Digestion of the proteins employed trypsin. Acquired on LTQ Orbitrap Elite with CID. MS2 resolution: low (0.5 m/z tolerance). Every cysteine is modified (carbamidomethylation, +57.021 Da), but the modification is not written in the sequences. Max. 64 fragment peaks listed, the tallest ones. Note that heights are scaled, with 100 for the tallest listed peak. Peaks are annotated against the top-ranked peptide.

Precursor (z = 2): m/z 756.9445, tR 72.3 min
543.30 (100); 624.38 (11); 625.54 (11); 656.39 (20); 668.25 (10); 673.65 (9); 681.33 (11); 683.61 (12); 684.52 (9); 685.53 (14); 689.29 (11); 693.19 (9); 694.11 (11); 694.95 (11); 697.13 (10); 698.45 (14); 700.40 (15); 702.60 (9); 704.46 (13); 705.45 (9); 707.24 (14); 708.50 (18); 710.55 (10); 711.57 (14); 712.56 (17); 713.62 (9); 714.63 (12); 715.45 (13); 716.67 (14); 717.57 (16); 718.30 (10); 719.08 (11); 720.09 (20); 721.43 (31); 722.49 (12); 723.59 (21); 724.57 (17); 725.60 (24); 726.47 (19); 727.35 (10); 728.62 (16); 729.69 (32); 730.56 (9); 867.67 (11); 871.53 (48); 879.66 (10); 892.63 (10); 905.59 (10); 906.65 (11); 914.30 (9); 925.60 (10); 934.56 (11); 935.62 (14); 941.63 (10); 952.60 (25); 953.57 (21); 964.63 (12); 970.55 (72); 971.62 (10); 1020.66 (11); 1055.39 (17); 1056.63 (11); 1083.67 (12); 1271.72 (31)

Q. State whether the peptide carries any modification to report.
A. No, none.

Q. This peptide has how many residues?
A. It has 13 residues.

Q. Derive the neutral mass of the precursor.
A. The neutral mass is 1511.874 Da, from (m/z − 1.00728) × 2.

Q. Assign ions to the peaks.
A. y5 656.39, y7 +NT 871.53, y8 +V 970.55, y9 +L 1083.67, y11 +ST 1271.72, y12 2+ +Q 700.40, b6-H2O 624.38, y4 or b5 543.30, y8 13C 971.62

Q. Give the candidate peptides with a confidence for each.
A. IQSTLVNTIPLWK
Confidence: confident, 99%

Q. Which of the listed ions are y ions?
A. y5, y7, y8, y9, y11 and y12.

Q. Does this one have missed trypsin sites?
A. No site was missed.

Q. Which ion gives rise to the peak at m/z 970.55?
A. m/z 970.55, ion y8, the last 8 residues (VNTIPLWK), charge 1+.